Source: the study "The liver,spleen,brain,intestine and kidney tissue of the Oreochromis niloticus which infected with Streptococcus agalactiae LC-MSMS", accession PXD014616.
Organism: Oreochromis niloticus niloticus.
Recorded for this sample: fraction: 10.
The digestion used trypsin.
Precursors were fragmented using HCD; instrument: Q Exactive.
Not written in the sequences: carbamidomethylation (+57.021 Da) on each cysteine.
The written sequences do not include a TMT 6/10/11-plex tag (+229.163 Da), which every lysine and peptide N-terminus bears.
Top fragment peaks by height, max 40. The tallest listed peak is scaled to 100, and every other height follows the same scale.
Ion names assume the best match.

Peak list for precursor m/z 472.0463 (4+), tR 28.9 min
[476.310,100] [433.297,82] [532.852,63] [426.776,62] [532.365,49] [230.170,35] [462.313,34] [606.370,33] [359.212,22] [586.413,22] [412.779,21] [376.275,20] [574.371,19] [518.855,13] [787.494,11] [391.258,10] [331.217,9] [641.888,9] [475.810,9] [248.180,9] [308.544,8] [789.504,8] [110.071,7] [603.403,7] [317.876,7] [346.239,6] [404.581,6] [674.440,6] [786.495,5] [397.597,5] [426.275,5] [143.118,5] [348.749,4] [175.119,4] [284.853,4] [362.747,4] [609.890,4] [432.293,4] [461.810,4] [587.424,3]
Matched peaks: 110.071 [imm(H)] | 230.170 [intact tag] | 284.853 [b4 3+] | 317.876 [b5 3+] | 362.747 [b2 2+] | 376.275 [y1] | 391.258 [b3 2+] | 404.581 [b7 3+] | 426.776 [b4 2+] | 433.297 [y2] | 476.310 [b5 2+] | 532.365 [y3] | 532.852 [b6 2+] | 587.424 [b1] | 603.403 [y4] | 606.370 [b7 2+] | 641.888 [b8 2+] | 674.440 [y5]
Putative peptide: KHGAVIM[+15.9949]AAVGK (prob. 99%)
Mods: oxidation on M7
Monoisotopic mass: 1884.1588 Da
Intensity explained: 69%
Cleavages seen: 11 of 11
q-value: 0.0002
Protein: Hemoglobin subunit alpha-B (LOC109201896, A0A669CKH1)
Protein positions: 59-70
Species: Oreochromis niloticus
Precursor neutral mass: 1884.156 Da